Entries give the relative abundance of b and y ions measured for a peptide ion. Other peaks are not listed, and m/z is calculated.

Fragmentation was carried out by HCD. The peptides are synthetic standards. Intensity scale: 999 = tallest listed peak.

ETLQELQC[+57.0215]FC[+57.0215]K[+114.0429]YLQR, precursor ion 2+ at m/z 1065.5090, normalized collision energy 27
175.12	290	y1
231.10	130	b2
303.18	230	y2
416.26	340	y3
472.24	210	b4
579.32	460	y4
601.28	300	b5
714.37	140	b6
765.37	130	y10++
821.46	140	y5
842.43	140	b7
893.92	150	y12++
950.46	230	y13++
981.49	290	y6
1128.56	420	y7
1288.59	999	y8
1416.65	929	y9
1529.74	420	y10
1658.78	190	y11

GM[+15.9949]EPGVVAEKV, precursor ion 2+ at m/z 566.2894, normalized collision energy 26
205.06	440	b2
246.18	140	y2
334.11	390	b3
375.22	60	y3
399.74	70	y8++
446.26	200	y4
464.26	50	y9++
537.78	30	y10++
545.33	190	y5
587.25	100	b6
644.40	10	y6
686.32	110	b7
701.42	60	y7
757.35	40	b8
798.47	999	y8
886.40	90	b9
927.51	360	y9

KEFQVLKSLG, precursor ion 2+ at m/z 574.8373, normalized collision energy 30
189.12	515	y2
258.14	242	b2
404.25	726	y4
405.21	242	b3
446.27	91	y8++
480.78	908	b8++
517.33	545	y5
533.27	121	b4
537.32	848	b9++
616.40	363	y6
632.34	545	b5
744.46	182	y7
745.42	999	b6
873.52	605	b7
891.53	605	y8
960.55	272	b8
1020.57	363	y9

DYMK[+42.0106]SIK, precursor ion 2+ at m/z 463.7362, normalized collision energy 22
147.11	90	y1
260.20	30	y2
279.10	370	b2
324.69	80	y5++
347.23	130	y3
406.22	100	y6++
410.14	40	b3
517.33	340	y4
580.24	40	b4
648.37	999	y5
667.28	10	b5
780.36	10	b6

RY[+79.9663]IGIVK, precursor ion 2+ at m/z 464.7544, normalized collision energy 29
147.11	440	y1
246.18	260	y2
285.63	10	b4++
400.14	10	b2
513.22	30	b3
570.24	320	b4
683.33	999	b5
782.40	509	b6

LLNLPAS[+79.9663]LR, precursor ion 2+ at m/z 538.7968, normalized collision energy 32
175.12	90	y1
227.18	569	b2
288.20	170	y2
312.15	130	y5++
341.22	999	b3
368.69	20	y6++
454.30	70	b4
455.20	40	y3
526.24	20	y4
623.29	739	y5
736.38	130	y6
850.42	330	y7
963.50	40	y8

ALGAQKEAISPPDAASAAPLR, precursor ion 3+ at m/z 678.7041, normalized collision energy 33
175.12	60	y1
185.13	70	b2
242.15	60	b3
313.19	40	b4
385.21	10	b8++
385.26	70	y3
441.25	40	b5
456.29	110	y4
484.76	150	y10++
485.27	50	b10++
527.33	130	y5
533.29	999	y11++
533.80	360	b11++
569.34	30	b6
614.36	320	y6
685.40	220	y7
698.38	100	b7
756.44	230	y8
769.42	140	b8
871.46	170	y9
882.50	110	b9
925.49	10	y19++
968.52	609	y10
969.54	320	b10
1065.57	170	y11
1066.59	60	b11
1152.60	70	y12
1265.68	10	y13
1336.72	10	y14

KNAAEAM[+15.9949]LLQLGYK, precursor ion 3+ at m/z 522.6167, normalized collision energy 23
147.11	90	y1
293.15	50	b6++
304.67	30	y5++
310.18	100	y2
314.18	40	b3
361.22	170	y6++
366.67	809	b7++
367.20	160	y3
385.22	40	b4
417.76	150	y7++
423.21	430	b8++
479.75	210	b9++
480.28	320	y4
491.28	160	y8++
514.26	120	b5
526.79	60	y9++
543.78	130	b10++
585.30	679	b6
591.32	210	y10++
600.33	70	b11++
608.34	999	y5
626.83	30	y11++
628.84	60	b12++
662.35	20	y12++
710.37	40	b13++
721.42	969	y6
732.33	779	b7
834.51	719	y7
845.42	529	b8
958.50	50	b9
981.54	20	y8
1086.56	20	b10

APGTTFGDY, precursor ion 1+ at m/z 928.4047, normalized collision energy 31
169.10	310	b2
182.08	180	y1
226.12	170	b3
297.11	200	y2
327.17	470	b4
354.13	130	y3
428.21	440	b5
501.20	310	y4
575.28	260	b6
602.25	160	y5
632.30	80	b7
747.33	519	b8
857.37	999	y8

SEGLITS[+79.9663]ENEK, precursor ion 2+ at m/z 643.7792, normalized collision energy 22
147.11	100	y1
217.08	500	b2
274.10	450	b3
276.16	60	y2
387.19	569	b4
390.20	90	y3
450.69	60	y7++
500.27	420	b5
535.74	260	y9++
600.26	100	y10++
601.32	60	b6
686.24	210	y5
787.29	839	y6
900.37	999	y7
1013.46	70	y8
1070.48	699	y9